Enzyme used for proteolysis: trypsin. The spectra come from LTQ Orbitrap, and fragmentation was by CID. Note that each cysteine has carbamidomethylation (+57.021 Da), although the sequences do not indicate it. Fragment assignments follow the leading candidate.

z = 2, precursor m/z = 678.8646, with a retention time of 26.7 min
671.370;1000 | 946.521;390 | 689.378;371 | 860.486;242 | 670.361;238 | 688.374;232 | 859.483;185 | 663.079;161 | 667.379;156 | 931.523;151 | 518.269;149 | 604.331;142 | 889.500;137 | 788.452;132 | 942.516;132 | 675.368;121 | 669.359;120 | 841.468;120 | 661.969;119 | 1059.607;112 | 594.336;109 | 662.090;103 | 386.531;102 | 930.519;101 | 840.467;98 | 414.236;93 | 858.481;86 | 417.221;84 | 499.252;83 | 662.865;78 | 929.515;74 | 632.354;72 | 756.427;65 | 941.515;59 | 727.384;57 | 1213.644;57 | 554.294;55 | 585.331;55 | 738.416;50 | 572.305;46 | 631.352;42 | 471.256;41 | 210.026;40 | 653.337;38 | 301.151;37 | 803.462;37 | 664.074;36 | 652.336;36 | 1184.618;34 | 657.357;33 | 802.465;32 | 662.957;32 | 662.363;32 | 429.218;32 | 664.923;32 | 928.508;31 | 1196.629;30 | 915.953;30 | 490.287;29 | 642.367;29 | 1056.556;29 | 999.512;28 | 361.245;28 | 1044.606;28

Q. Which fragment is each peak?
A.
417.221,y3 +NQR
518.269,y4 +T
631.352,y5 +I
688.374,y6 +G
858.481,y8 +GI
929.515,y9 +A
499.252,b5
669.359,b7 +GI
840.467,y8-H2O
652.336,b7-NH3
471.256,a5

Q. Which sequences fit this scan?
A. ADQIAGIGITNQR
Posterior probability: 99%